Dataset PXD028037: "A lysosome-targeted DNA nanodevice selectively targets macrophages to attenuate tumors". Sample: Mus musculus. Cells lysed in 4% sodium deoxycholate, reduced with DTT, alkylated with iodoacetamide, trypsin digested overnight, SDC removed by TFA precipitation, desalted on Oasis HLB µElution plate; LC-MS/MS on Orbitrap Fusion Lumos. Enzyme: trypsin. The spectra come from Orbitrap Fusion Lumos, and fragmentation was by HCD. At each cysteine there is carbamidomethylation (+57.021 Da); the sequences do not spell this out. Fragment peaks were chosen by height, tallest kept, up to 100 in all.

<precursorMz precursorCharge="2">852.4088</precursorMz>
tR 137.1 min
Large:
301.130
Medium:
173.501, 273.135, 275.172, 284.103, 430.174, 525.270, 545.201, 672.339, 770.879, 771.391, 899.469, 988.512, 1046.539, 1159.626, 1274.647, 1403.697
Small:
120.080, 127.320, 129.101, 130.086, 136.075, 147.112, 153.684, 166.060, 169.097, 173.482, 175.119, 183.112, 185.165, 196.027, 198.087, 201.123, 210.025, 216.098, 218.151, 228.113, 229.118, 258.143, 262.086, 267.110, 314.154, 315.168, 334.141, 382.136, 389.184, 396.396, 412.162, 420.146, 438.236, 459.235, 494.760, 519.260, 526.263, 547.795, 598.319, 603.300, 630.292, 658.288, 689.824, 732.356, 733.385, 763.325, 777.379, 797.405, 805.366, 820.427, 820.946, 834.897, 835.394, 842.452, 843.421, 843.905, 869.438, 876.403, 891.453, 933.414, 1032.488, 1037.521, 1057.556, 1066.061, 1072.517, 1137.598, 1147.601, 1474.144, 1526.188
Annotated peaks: 147.11 y1 +K, 218.15 y2 +A, 275.17 y3 +G, 438.24 y4 +Y, 525.27 y5 +S, 672.34 y6 +F, 842.45 y8 +AV, 899.47 y9 +G, 1046.54 y10 +F, 1159.63 y11 +I, 1274.65 y12 +D, 1403.70 y13 +E, 770.88 y14(2+) +H, 301.13 b2 +YH, 430.17 b3 +E, 545.20 b4 +D, 658.29 b5 +I, 805.37 b6 +F, 933.41 b8 +GA, 1032.49 b9 +V, 129.10 y1-H2O, 130.09 y1-NH3, 201.12 y2-NH3, 258.14 y3-NH3, 412.16 b3-H2O, 273.14 a2, 630.29 a5, 843.91 parent-NH3(2+), 229.12 int. DI, 267.11 int. HE, 382.14 int. HED, 120.08 immonium F, 136.08 immonium Y
Peptide matches: {"YHEDIFGAVFSYGAK": 0.99}
Chemical formula: C81H110N18O23; Bond coverage: 14 of 14; Taxon: Mus musculus; Precursor neutral mass: 1702.803 Da